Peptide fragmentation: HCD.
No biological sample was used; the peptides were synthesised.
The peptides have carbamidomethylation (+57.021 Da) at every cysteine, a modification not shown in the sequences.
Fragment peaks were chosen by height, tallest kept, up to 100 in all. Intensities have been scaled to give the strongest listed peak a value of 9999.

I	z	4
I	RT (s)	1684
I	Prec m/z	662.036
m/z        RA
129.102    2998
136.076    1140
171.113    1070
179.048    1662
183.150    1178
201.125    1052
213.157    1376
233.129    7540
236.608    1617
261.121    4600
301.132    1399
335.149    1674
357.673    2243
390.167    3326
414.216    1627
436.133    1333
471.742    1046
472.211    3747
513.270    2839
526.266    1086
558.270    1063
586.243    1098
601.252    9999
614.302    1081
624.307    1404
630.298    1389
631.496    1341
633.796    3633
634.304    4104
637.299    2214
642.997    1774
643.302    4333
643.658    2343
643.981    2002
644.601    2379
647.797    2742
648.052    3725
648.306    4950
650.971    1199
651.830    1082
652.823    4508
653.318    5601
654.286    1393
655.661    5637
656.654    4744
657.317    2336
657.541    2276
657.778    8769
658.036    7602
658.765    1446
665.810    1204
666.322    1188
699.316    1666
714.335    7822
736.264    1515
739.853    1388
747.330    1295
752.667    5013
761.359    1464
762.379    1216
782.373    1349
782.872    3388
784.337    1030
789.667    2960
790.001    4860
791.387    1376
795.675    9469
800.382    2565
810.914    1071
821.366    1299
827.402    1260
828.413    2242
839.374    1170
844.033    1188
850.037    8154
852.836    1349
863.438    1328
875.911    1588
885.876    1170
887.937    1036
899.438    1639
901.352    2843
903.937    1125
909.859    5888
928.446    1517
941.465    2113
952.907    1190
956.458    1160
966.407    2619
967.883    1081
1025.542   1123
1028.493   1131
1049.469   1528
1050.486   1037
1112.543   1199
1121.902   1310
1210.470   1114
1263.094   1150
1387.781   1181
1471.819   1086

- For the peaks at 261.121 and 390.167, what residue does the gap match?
  The residue matching the gap of 129.046 is glutamate (E), residue mass 129.043.

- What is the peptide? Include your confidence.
  PYECGECGKSFSQSSNLIEHCR
Certainty: 99%
Lower-ranked matches: -

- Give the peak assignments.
  601.252 = y4, 795.675 = y20(3+), 657.778 = precursor-NH3(4+), 850.037 = y21(3+), 714.335 = y5, 233.129 = a2, 909.859 = b16(2+), 752.667 = y19(3+), 261.121 = b2, 472.211 = y3, 782.872 = y13(2+), 390.167 = b3, 901.352 = b16-NH3(2+), 966.407 = b17(2+), 657.541 = precursor-H2O(4+), 357.673 = y5(2+), 637.299 = y16(3+), 941.465 = y7, 335.149 = y2, 699.316 = y18(3+), 414.216 = y6(2+), 236.608 = y3(2+), 736.264 = b6, 301.132 = y4(2+), 852.836 = b15(2+), 665.810 = y11(2+), 136.076 = Y immonium, 1028.493 = y8, 558.270 = y9(2+)

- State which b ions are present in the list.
  b2, b3, b6, b15, b16 and b17.